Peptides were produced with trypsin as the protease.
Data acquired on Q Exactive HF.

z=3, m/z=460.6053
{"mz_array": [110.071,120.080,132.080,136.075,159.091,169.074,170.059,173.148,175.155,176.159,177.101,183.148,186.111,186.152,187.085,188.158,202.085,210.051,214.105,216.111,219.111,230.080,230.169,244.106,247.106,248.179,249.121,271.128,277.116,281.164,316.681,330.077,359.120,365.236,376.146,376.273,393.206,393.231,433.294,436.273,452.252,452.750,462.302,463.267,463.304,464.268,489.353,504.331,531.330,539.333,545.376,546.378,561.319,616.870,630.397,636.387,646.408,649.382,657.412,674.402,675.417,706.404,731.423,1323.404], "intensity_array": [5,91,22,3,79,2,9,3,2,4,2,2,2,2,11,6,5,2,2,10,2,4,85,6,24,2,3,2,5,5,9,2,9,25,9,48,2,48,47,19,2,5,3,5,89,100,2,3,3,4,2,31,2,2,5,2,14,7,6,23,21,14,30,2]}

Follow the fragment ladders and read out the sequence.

The neutral mass calculated from the precursor m/z 460.6053 and charge 3+ is 1378.794 Da.

From the C-terminus, the y series, with water plus one proton (19.018) as its origin:
y1 376.273: +357.255 = K(+229.16)
y2 463.304: +87.031 = S
y3 649.382: +186.078 = W
y4 706.404: +57.022 = G
MH+ - last y ion: 673.40 = residues left unassigned

Beginning at a proton (1.007), read the b ions from the N-terminus:
b1 393.231: +392.224 = Y with the terminal +229.16
b2 464.268: +71.037 = A
b3 561.319: +97.051 = P
b4 674.402: +113.083 = L/I
b5 731.423: +57.021 = G
What remains between the final b ion and the whole peptide (MH+, less water)? 630.37 = residues left unassigned

The assignment is [+229.1629]-YAPLGWSK[+229.1629], and calculation gives its mass as 1378.801 Da. The masses do not tell L from I, so that choice is not read from the ladders.

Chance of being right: 99%
Peak assignments: 464.268 -> b2, 463.304 -> y2, 230.169 -> whole tag, 159.091 -> W immonium, 376.273 -> y1, 393.231 -> b1, 731.423 -> b5, 365.236 -> a1, 674.402 -> b4, 436.273 -> a2, 706.404 -> y4, 646.408 -> a4, 216.111 -> GW-CO internal, 316.681 -> y3-NH3^2+, 649.382 -> y3, 244.106 -> GW internal, 136.075 -> Y immonium, 561.319 -> b3